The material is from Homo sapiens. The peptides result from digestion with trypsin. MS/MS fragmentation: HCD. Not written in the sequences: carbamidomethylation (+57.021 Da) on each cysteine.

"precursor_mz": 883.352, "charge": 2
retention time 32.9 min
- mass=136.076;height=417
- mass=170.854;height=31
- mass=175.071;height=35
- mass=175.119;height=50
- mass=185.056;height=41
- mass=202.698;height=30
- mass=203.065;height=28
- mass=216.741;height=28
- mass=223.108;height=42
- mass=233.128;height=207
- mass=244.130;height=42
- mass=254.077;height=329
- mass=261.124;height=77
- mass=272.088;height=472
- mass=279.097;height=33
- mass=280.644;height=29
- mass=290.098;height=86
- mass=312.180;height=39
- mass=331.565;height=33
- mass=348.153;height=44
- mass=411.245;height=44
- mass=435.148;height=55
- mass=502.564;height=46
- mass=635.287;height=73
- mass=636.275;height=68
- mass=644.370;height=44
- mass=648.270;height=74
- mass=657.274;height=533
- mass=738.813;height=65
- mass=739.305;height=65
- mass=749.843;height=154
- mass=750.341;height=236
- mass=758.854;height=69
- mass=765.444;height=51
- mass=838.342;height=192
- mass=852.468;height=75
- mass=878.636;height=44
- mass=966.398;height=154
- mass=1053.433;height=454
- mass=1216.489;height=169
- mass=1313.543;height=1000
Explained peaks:
| m/z | ion |
|---|---|
| 1313.543 | y_11 |
| 657.274 | y_11(2+) |
| 272.088 | b_3-18 |
| 1053.433 | y_9 |
| 136.076 | imm Y |
| 233.128 | YP-28 internal |
| 838.342 | y_7 |
| 1216.489 | y_10 |
| 966.398 | y_8 |
| 290.098 | b_3 |
| 261.124 | YP internal |
| 648.270 | y_11-18(2+) |
| 636.275 | y_5 |
| 738.813 | y_12(2+) |
| 435.148 | b_4-18 |
| 175.119 | y_1 |
| 348.153 | SYP internal |
| 185.056 | b_2-18 |
| 175.071 | a_2 |
| 203.065 | b_2 |
Sequence: DSSYPYSQSDQSMN[Deamidated]R - possible; or DSSYPYSQSDQ[Deamidated]SMNR - possible
Localization is not certain.
From protein: BAG family molecular chaperone regulator 4 (BAG4, O95429)
Species: Homo sapiens